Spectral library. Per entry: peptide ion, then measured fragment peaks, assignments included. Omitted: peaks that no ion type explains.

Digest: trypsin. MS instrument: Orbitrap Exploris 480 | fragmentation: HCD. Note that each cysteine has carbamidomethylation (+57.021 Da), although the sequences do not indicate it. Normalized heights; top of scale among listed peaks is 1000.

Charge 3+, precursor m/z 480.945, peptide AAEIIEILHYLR
110.07, 353 <immonium H>
115.09, 1000 <a2>
136.08, 895 <immonium Y>
143.08, 829 <b2>
175.12, 513 <y1>
272.12, 228 <b3>
288.20, 136 <y2>
294.67, 117 <y4++>
338.21, 104 <int EII-H2O>
351.21, 145 <y5++>
356.22, 261 <int EII>
407.75, 111 <y6++>
451.27, 331 <y3>
463.27, 238 <y7-H2O++>
472.27, 230 <y7++>
528.81, 262 <y8++>
588.32, 711 <y4>
701.41, 672 <y5>
814.49, 476 <y6>
943.54, 744 <y7>
1056.62, 364 <y8>
Match confidence: 99%